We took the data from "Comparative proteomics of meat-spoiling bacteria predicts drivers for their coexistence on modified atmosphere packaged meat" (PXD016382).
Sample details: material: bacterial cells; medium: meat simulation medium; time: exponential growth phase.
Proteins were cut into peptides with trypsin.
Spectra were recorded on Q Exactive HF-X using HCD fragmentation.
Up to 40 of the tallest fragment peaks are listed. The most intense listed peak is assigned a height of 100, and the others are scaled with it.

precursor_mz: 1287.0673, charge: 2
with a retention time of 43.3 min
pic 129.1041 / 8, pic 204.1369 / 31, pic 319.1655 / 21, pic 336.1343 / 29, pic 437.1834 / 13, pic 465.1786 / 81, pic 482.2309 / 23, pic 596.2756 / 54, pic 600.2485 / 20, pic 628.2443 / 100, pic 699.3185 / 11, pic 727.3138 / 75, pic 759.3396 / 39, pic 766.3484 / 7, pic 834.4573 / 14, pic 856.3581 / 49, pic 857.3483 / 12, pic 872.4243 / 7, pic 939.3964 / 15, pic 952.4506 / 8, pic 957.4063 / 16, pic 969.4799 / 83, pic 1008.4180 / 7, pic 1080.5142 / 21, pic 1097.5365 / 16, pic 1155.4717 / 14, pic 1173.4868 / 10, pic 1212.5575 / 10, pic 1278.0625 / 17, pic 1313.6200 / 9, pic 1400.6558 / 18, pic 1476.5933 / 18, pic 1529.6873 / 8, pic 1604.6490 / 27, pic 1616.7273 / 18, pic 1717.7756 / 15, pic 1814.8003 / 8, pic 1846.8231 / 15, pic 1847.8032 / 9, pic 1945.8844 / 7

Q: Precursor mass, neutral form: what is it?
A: It is 2572.120 Da, since (m/z − 1.00728) × 2 gives that value.

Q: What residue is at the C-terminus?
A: It is lysine (K).

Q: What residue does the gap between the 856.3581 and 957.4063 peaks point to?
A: The two peaks differ by 101.0482; this matches threonine (T), residue mass 101.0477.

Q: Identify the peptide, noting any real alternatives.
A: (-17.03)-QSHEYVETSESTDQPLYNYDGK
Confidence: 99%

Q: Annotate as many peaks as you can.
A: 129.10 -> y1-H2O, 204.14 -> y2, 319.17 -> y3, 336.13 -> b3, 437.18 -> a4, 465.18 -> b4, 482.23 -> y4, 596.28 -> y5, 600.25 -> a5, 628.24 -> b5, 699.32 -> a6, 727.31 -> b6, 759.34 -> y6, 766.35 -> internal PLYNYD, 856.36 -> b7, 872.42 -> y7, 939.40 -> b8-H2O, 952.45 -> y8-NH3, 957.41 -> b8, 969.48 -> y8, 1080.51 -> y9-NH3, 1097.54 -> y9, 1155.47 -> b10-H2O, 1173.49 -> b10, 1212.56 -> y10, 1278.06 -> p-H2O(2+), 1313.62 -> y11, 1400.66 -> y12, 1476.59 -> b13, 1529.69 -> y13, 1604.65 -> b14, 1616.73 -> y14, 1717.78 -> y15, 1814.80 -> b16, 1846.82 -> y16, 1945.88 -> y17

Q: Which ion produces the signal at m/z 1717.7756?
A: mz=1717.7756; ion=y15; description=the last 15 residues (TSESTDQPLYNYDGK), charge 1+

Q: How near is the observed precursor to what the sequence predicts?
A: With a calculated m/z of 1287.0512, the error comes to +12.5 ppm.

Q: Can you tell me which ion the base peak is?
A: m/z 628.2443 is b5: the first 5 residues (QSHEY), charge 1+.